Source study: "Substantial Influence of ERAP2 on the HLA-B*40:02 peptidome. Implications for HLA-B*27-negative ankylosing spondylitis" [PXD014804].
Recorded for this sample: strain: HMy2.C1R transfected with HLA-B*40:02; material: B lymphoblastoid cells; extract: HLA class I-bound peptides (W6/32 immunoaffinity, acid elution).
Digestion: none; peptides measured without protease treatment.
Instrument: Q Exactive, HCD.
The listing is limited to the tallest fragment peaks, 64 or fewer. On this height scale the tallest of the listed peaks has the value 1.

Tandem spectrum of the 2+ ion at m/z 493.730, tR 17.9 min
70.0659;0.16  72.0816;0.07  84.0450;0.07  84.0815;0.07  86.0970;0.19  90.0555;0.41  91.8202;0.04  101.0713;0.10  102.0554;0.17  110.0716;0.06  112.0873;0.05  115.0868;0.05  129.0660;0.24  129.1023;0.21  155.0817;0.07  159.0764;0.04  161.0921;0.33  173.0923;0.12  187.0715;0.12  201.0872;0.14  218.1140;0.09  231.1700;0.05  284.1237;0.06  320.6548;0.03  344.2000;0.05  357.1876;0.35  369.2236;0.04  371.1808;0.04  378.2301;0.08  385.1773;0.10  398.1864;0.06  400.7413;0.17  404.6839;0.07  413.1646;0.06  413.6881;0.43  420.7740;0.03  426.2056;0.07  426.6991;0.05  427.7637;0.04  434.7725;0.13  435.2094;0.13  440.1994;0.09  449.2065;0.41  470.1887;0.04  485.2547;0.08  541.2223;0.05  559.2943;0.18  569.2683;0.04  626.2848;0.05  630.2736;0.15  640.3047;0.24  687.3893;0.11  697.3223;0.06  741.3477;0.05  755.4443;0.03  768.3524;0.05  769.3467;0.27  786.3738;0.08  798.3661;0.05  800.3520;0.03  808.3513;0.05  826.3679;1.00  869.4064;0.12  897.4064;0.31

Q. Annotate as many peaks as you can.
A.
| m/z | ion |
|---|---|
| 90.06 | y1 +A |
| 161.09 | y2 +A |
| 218.11 | y3 +G |
| 630.27 | y7 |
| 786.37 | y8 +R |
| 201.09 | b2 +AE |
| 357.19 | b3 +R |
| 640.30 | b6 +PGE |
| 320.65 | b6++ |
| 769.35 | b7 +E |
| 385.18 | b7++ |
| 826.37 | b8 +G |
| 413.69 | b8++ |
| 897.41 | b9 +A |
| 449.21 | b9++ |
| 808.35 | b8-H2O |
| 404.68 | b8-H2O++ |
| 440.20 | b9-H2O++ |
| 173.09 | a2 |
| 741.35 | a7 |
| 869.41 | a9 |
| 101.07 | internal GA-CO |
| 129.07 | internal GA |
| 155.08 | internal PG |
| 159.08 | internal GE-CO |
| 187.07 | internal GE |
| 284.12 | internal PGE |
| 413.16 | internal PGEE |
| 470.19 | internal PGEEG |
| 541.22 | internal PGEEGA |
| 70.07 | P immonium |
| 84.05 | E-H2O immonium |
| 102.06 | E immonium |
| 112.09 | R-NH3 immonium |

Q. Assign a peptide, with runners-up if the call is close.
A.
- AERPGEEGAA (firm, 99%)

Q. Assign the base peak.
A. m/z 826.3679 is b8: the first 8 residues (AERPGEEG), charge 1+.